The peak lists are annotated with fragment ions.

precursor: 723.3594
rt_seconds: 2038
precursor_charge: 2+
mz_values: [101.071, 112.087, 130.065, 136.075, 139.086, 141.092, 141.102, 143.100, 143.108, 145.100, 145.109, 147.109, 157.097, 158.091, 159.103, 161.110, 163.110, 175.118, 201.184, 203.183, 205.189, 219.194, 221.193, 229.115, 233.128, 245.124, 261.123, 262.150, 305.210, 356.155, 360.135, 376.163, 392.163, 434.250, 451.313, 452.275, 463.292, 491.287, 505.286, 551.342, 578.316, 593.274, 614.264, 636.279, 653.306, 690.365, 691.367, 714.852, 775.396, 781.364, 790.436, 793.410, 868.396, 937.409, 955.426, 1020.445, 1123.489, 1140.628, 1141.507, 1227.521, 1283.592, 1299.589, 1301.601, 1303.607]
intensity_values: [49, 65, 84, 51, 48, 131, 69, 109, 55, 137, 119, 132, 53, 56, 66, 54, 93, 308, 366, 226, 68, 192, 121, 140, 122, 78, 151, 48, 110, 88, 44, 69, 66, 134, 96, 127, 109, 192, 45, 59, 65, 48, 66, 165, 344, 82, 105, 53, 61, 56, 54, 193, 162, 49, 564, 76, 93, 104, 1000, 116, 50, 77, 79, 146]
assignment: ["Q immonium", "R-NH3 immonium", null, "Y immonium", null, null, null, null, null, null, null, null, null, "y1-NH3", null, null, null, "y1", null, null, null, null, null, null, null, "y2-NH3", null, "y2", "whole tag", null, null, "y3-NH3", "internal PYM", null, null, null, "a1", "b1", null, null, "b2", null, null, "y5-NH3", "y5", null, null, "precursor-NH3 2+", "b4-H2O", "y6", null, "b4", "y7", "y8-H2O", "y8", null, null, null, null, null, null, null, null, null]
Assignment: [iTRAQ8plex]-WSSQPYMSR (confidence 99%)
Modifications: an iTRAQ 8-plex tag on the N-terminus
Precursor mass error: -2.3 ppm
Backbone bonds with an ion: 6 of 8
Residues the ladder does not order: P5-M7

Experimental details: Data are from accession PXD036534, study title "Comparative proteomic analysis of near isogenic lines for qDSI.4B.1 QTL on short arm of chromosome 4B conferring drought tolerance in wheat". The sample derives from Triticum aestivum. Experimental condition: strain: near-isogenic line pair qDSI.4B.1-8; material: flag leaf; time: 7 days after anthesis; fraction: 8. Peptides were produced with trypsin as the protease. Mass spectrometer used: Q Exactive HF.